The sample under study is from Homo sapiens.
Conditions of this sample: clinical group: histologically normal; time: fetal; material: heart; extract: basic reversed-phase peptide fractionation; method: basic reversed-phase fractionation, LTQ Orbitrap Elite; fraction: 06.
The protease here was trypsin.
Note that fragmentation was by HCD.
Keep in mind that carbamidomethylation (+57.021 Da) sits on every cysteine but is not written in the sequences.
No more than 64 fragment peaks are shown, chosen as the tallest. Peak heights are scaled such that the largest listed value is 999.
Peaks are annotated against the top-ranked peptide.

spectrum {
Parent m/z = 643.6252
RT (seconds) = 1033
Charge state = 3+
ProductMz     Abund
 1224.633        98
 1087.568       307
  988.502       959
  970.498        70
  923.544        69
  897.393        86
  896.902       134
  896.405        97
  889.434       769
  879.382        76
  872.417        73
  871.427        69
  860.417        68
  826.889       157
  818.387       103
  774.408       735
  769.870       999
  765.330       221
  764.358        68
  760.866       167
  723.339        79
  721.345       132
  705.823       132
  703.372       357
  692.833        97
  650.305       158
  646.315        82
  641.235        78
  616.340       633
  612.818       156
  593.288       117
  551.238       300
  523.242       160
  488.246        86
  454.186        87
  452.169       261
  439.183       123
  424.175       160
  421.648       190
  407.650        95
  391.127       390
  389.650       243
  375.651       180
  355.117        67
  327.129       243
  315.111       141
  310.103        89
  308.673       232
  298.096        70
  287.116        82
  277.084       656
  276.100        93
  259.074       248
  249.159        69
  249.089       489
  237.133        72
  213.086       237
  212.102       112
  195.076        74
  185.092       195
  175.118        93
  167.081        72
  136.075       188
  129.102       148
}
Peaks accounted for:
| m/z | ion |
|---|---|
| 616.340 | y5+ |
| 308.673 | y5++ |
| 703.372 | y6+ +S |
| 774.408 | y7+ +A |
| 889.434 | y8+ +D |
| 988.502 | y9+ +V |
| 1087.568 | y10+ +V |
| 1224.633 | y11+ +H |
| 612.818 | y11++ |
| 692.833 | y12++ +C |
| 721.345 | y13++ +G |
| 769.870 | y14++ +P |
| 826.889 | y15++ +N |
| 277.084 | b2+ +M(+15.99)E |
| 391.127 | b3+ +N |
| 421.648 | b7++ |
| 129.102 | y1-H2O+ |
| 871.427 | y8-H2O+ |
| 970.498 | y9-H2O+ |
| 760.866 | y14-H2O++ |
| 213.086 | b2-CH4SO+ |
| 259.074 | b2-H2O+ |
| 327.129 | b3-CH4SO+ |
| 641.235 | b6-CH4SO+ |
| 249.089 | a2+ |
| 167.081 | int SP-H2O |
| 185.092 | int SP |
| 212.102 | int NP |
| 237.133 | int HV |
| 298.096 | int CH |
| 315.111 | int PGC |
| 355.117 | int GCH |
| 452.169 | int PGCH |
| 454.186 | int GCHV |
| 551.238 | int PGCHV |
| 650.305 | int PGCHVV |
ID: M(+15.99)ENPGCHVVDASPSREK - confident
Chemical formula: C77H125N25O29S2 | Calculated mass: 1927.8516 Da | Precursor error: +1.1 ppm | Matched intensity: 76% | Species: Homo sapiens